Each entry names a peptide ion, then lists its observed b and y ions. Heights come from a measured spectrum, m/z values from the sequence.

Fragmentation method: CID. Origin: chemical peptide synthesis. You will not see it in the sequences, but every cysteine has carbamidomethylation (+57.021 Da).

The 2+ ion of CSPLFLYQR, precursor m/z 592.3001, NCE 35
175.119   2 <y1+>, 248.070   20 <b2+>, 290.166   1 <y4++>, 303.178   6 <y2+>, 345.123   2 <b3+>,
363.700   1 <y5++>, 420.242   1 <y6++>, 458.207   9 <b4+>, 466.241   24 <y3+>, 468.769   73 <y7++>,
512.285   5 <y8++>, 579.325   27 <y4+>, 605.275   7 <b5+>, 718.359   10 <b6+>, 726.393   27 <y5+>,
839.477   4 <y6+>, 881.423   4 <b7+>, 936.530   100 <y7+>, 1009.481   4 <b8+>, 1023.562   1 <y8+>

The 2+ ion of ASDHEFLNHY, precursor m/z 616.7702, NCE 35
182.081   1 <y1+>, 270.606   1 <b5++>, 274.103   1 <b3+>, 319.140   38 <y2+>, 344.140   1 <b6++>,
347.171   1 <y5++>, 400.682   2 <b7++>, 411.162   26 <b4+>, 411.693   26 <y6++>, 433.183   28 <y3+>,
480.222   100 <y7++>, 537.736   42 <y8++>, 540.205   55 <b5+>, 546.267   23 <y4+>, 581.252   29 <y9++>,
687.273   37 <b6+>, 693.336   67 <y5+>, 800.357   53 <b7+>, 822.378   53 <y6+>, 914.400   97 <b8+>,
959.437   11 <y7+>, 1051.459   9 <b9+>, 1074.464   5 <y8+>, 1161.496   1 <y9+>

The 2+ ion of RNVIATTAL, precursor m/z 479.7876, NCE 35
132.102   1 <y1+>, 203.139   5 <y2+>, 242.156   1 <b4++>, 271.151   1 <b2+>, 277.674   1 <b5++>,
304.187   4 <y3+>, 328.198   1 <b6++>, 370.220   4 <b3+>, 378.722   5 <b7++>, 405.234   100 <y4+>,
414.240   43 <b8++>, 483.304   2 <b4+>, 554.341   7 <b5+>, 589.356   1 <y6+>, 655.389   8 <b6+>,
688.424   1 <y7+>, 756.436   10 <b7+>, 827.473   14 <b8+>

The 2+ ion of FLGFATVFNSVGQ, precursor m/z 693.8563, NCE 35
204.098   8 <y2+>, 261.160   1 <b2+>, 303.166   7 <y3+>, 318.181   2 <b3+>, 390.198   9 <y4+>,
465.250   5 <b4+>, 504.241   28 <y5+>, 536.287   15 <b5+>, 637.334   25 <b6+>, 651.310   100 <y6+>,
736.403   63 <b7+>, 750.378   29 <y7+>, 851.426   18 <y8+>, 883.471   25 <b8+>, 922.463   11 <y9+>,
997.514   13 <b9+>, 1069.531   2 <y10+>, 1084.546   8 <b10+>, 1126.553   2 <y11+>, 1183.615   42 <b11+>,
1239.637   7 <y12+>, 1240.636   18 <b12+>

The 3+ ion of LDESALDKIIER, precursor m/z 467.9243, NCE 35
152.584   1 <y2++>, 175.119   1 <y1+>, 209.126   1 <y3++>, 229.118   19 <b2+>, 265.668   1 <y4++>,
304.162   2 <y2+>, 329.716   3 <y5++>, 358.161   2 <b3+>, 387.229   2 <y6++>, 417.246   9 <y3+>,
436.722   1 <b8++>, 443.771   4 <y7++>, 445.193   1 <b4+>, 479.290   12 <y8++>, 493.264   2 <b9++>,
516.230   1 <b5+>, 522.806   21 <y9++>, 530.330   3 <y4+>, 549.806   1 <b10++>, 587.327   84 <y10++>,
614.327   1 <b11++>, 629.314   1 <b6+>, 644.841   100 <y11++>, 658.425   1 <y5+>, 744.341   1 <b7+>,
773.452   1 <y6+>, 872.436   2 <b8+>, 886.536   1 <y7+>, 957.573   1 <y8+>, 985.520   1 <b9+>,
1098.604   1 <b10+>

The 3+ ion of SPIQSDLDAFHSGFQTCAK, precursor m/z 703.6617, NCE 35
218.150   1 <y2+>, 240.118   1 <y4++>, 298.176   9 <b3+>, 304.147   1 <y5++>, 378.181   1 <y3+>,
406.192   1 <y7++>, 426.235   14 <b4+>, 479.228   4 <y4+>, 513.267   4 <b5+>, 518.237   19 <y9++>,
591.772   7 <y10++>, 606.288   20 <b11++>, 607.287   7 <y5+>, 627.290   49 <y11++>, 628.294   19 <b6+>,
649.804   16 <b12++>, 678.315   5 <b13++>, 741.378   28 <b7+>, 751.849   3 <b14++>, 754.355   5 <y6+>,
798.859   29 <y14++>, 811.377   15 <y7+>, 815.878   2 <b15++>, 856.405   16 <b8+>, 866.402   2 <b16++>,
898.409   100 <y8+>, 927.442   5 <b9+>, 981.936   5 <b18++>, 1011.473   2 <y18++>, 1035.468   8 <y9+>,
1074.510   8 <b10+>, 1182.536   2 <y10+>, 1211.569   1 <b11+>, 1253.573   10 <y11+>, 1368.600   1 <y12+>,
1481.684   1 <y13+>

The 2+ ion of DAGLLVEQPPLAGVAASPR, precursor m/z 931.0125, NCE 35
272.172   1 <y2+>, 357.177   3 <b4+>, 359.204   4 <y3+>, 421.248   1 <y9++>, 430.241   2 <y4+>,
470.261   9 <b5+>, 501.278   6 <y5+>, 518.301   1 <y11++>, 569.329   13 <b6+>, 582.330   1 <y12++>,
600.346   1 <y6+>, 646.852   1 <y13++>, 657.368   6 <y7+>, 696.386   1 <y14++>, 698.372   13 <b7+>,
728.405   4 <y8+>, 752.928   8 <y15++>, 809.470   7 <y16++>, 826.430   46 <b8+>, 837.981   3 <y17++>,
841.489   1 <y9+>, 873.499   1 <y18++>, 923.483   1 <b9+>, 938.542   4 <y10+>, 1020.536   1 <b10+>,
1035.595   100 <y11+>, 1133.620   2 <b11+>, 1163.653   16 <y12+>, 1204.657   5 <b12+>, 1261.679   1 <b13+>,
1292.696   18 <y13+>, 1360.747   5 <b14+>, 1391.764   8 <y14+>, 1431.784   2 <b15+>, 1502.821   5 <b16+>,
1504.848   3 <y15+>, 1589.853   3 <b17+>, 1686.906   1 <b18+>

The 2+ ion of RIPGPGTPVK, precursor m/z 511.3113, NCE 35
147.113   6 <y1+>, 246.181   3 <y2+>, 251.155   1 <y5++>, 261.163   1 <b5++>, 270.192   28 <b2+>,
289.674   1 <b6++>, 328.192   1 <y7++>, 340.198   11 <b7++>, 343.234   57 <y3+>, 367.245   10 <b3+>,
376.719   3 <y8++>, 388.724   18 <b8++>, 424.267   11 <b4+>, 433.261   1 <y9++>, 438.259   6 <b9++>,
444.282   3 <y4+>, 501.303   2 <y5+>, 521.319   1 <b5+>, 578.341   7 <b6+>, 598.356   6 <y6+>,
655.377   3 <y7+>, 679.389   100 <b7+>, 752.430   48 <y8+>, 776.441   1 <b8+>, 865.514   7 <y9+>,
875.510   72 <b9+>